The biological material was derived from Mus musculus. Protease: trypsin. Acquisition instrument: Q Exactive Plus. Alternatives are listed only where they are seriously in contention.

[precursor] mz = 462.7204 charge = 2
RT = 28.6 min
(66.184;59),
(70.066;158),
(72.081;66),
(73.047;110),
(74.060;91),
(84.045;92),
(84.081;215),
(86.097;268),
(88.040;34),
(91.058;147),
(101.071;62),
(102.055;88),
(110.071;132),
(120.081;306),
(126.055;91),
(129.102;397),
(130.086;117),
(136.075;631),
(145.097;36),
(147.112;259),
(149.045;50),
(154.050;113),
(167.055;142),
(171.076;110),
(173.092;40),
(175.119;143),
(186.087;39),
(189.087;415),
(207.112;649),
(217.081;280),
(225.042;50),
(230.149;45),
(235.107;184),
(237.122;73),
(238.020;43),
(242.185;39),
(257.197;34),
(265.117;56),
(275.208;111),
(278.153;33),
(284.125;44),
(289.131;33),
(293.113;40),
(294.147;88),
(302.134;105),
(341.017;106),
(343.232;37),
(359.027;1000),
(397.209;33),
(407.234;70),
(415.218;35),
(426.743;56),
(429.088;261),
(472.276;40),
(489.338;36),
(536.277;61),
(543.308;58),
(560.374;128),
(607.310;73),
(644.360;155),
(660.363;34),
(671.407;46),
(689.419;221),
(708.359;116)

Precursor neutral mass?
923.426 Da [(m/z − 1.00728) × 2].

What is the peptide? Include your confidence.
1) SETAELM[+15.9949]K, firm

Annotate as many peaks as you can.
  189.087 a2
  129.102 y1-H2O
  217.081 b2
  86.097 immonium L/I
  147.112 y1
  84.081 immonium K-NH3
  644.360 y6-CH4SO
  130.086 y1-NH3
  708.359 y6
  84.045 immonium E-H2O
  74.060 immonium T
  294.147 y2
  102.055 immonium E
  607.310 y5
  407.234 y3
  536.277 y4
  543.308 y5-CH4SO
  230.149 y2-CH4SO
  472.276 y4-CH4SO
  343.232 y3-CH4SO